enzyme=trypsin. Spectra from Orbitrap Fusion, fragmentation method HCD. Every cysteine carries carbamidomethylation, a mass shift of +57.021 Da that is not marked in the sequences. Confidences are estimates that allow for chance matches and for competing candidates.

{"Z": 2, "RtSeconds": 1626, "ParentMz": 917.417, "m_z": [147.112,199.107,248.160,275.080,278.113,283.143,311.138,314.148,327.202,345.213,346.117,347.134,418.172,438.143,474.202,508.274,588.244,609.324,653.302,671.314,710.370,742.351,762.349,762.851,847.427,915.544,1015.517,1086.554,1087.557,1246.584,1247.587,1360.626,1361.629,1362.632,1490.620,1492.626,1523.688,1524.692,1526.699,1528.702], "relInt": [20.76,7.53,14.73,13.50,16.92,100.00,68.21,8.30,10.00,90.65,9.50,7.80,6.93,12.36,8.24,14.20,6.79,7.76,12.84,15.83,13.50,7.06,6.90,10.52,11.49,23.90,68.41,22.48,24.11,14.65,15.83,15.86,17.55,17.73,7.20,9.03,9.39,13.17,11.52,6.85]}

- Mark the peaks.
  y1 147.11, y2 248.16, y3 345.21, y4 508.27, y5 609.32, y6 710.37, y7 847.43, y9 1015.52, y10 1086.55, y11 1246.58, y12 1360.63, y13 1523.69, y13^2+ 762.35, b2 311.14, b3 474.20, b4 588.24, y3-H2O 327.20, a2 283.14, int. PT 199.11, int. NC 275.08, int. YN 278.11, int. NCA 346.12, int. YNC 438.14, int. PAHTTY 671.31, y13^2+ M+1 762.85, y10 M+1 1087.56, y11 M+1 1247.59, y12 M+1 1361.63, y12 M+2 1362.63, y13 M+1 1524.69

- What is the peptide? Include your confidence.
  FYYNCAPAHTTYPTK (near certain)

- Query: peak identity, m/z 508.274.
  m/z 508.274 is identified as y4, representing the last 4 residues (YPTK), charge 1+.